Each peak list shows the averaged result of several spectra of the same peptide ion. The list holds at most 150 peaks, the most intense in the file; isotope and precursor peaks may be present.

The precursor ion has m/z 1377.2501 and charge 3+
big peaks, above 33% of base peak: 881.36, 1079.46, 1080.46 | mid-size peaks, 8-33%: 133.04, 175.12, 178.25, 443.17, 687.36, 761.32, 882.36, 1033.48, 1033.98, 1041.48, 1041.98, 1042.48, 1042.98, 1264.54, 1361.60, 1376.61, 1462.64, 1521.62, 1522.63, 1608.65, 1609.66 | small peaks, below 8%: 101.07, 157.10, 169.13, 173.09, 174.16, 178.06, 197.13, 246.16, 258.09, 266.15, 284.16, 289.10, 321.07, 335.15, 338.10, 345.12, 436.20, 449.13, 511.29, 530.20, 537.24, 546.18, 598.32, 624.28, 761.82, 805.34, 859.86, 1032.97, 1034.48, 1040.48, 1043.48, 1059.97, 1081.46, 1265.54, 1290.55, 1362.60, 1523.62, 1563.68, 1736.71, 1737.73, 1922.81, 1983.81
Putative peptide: TAVVC(+57.02)RPC(+57.02)C(+57.02)WATTC(+57.02)C(+57.02)QPVSVQSPC(+57.02)GQPTPC(+57.02)STTC(+57.02)R [99%]
Chemical formula: C164H265N53O56S8
Theoretical neutral mass: 4128.7283 Da
Matched intensity: 72%
Cleavages seen: 19 of 34
Source protein: Keratin-associated protein 2-2 (KRTAP2-2, Q9BYT5)
Species: Homo sapiens
Annotated peaks: 101.07 (imm(Q)) | 133.04 (imm(C(cam))) | 169.13 (internal PV-CO) | 173.09 (b2) | 175.12 (y1) | 197.13 (internal PV) | 258.09 (internal PC(+57.02)) | 266.15 (internal PVS-H2O) | 284.16 (internal PVS) | 289.10 (internal C(+57.02)Q) | 321.07 (internal C(+57.02)C(+57.02)) | 335.15 (y2) | 345.12 (internal SPC(+57.02)) | 436.20 (y3) | 443.17 (internal PC(+57.02)GQ) | 449.13 (internal C(+57.02)C(+57.02)Q) | 511.29 (internal PVSVQ) | 537.24 (y4) | 546.18 (internal C(+57.02)C(+57.02)QP) | 598.32 (internal PVSVQS) | 624.28 (y5) | 687.36 (b6) | 761.32 (y13^2+) | 761.82 (y13^2+ M+1) | 859.86 (y15-H2O^2+) | 881.36 (y7) | 882.36 (y7 M+1) | 1059.97 (y19^2+) | 1079.46 (y9) | 1080.46 (y9 M+1) | 1081.46 (y9 M+2) | 1264.54 (y11) | 1265.54 (y11 M+1) | 1290.55 (b10) | 1361.60 (b11) | 1362.60 (b11 M+1) | 1462.64 (b12) | 1521.62 (y13) | 1522.63 (y13 M+1) | 1523.62 (y13 M+2) | 1563.68 (b13) | 1608.65 (y14) | 1609.66 (y14 M+1) | 1736.71 (y15) | 1737.73 (y15 M+1) | 1922.81 (y17)

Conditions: The biological material was derived from Homo sapiens. Tandem mass spectra were obtained by HCD.